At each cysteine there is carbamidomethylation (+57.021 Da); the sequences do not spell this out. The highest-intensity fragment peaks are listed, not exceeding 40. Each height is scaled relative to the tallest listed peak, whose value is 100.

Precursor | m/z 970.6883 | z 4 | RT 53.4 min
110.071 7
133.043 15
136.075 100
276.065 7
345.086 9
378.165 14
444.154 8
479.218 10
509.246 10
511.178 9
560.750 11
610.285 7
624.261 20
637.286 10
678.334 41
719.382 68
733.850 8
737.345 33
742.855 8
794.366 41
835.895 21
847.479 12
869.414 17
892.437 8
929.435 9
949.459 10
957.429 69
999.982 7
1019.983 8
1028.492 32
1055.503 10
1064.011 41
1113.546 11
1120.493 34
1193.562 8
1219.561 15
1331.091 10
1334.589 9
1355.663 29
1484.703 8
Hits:
#1 HEEDLLGYYVDCCVAGTNLWEPCNHKPIGYNR [firm]
Explained intensity: 96%; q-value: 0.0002; Protein: Myomesin-2 (MYOM2, P54296); Residues: 637-668; Precursor neutral mass: 3878.724 Da
Fragment ions:
* 136.075 = Y immonium
* 957.429 = b8+
* 719.382 = y6+
* 1064.011 = y18++
* 678.334 = y11++
* 794.366 = b7+
* 1120.493 = b9+
* 737.345 = b6+
* 1028.492 = y17++
* 1355.663 = y11+
* 835.895 = y13++
* 624.261 = b5+
* 133.043 = C(cam) immonium
* 1219.561 = b10+
* 378.165 = int. YVD
* 847.479 = y7+
* 1113.546 = y19++
* 560.750 = b9++
* 1055.503 = y18-NH3++
* 509.246 = y4+
* 1331.091 = y22++
* 637.286 = int. PCNHK
* 479.218 = b8++
* 949.459 = y15++
* 511.178 = b4+
* 1334.589 = b11+
* 929.435 = a8+
* 1193.562 = y20++
* 733.850 = y12-H2O++
* 892.437 = y14++
* 742.855 = y12++
* 1019.983 = y17-NH3++
* 1484.703 = y12+
* 610.285 = b10++
* 999.982 = y16++
* 276.065 = int. DC
* 110.071 = H immonium

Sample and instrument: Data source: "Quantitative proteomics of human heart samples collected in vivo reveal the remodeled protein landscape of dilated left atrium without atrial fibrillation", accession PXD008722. The sample was prepared from Homo sapiens. Recorded for this sample: material: right atrium biopsy; clinical group: mitral valve regurgitation; fraction: 12. Cleavage enzyme: trypsin. Precursors were fragmented using HCD; instrument: Q Exactive.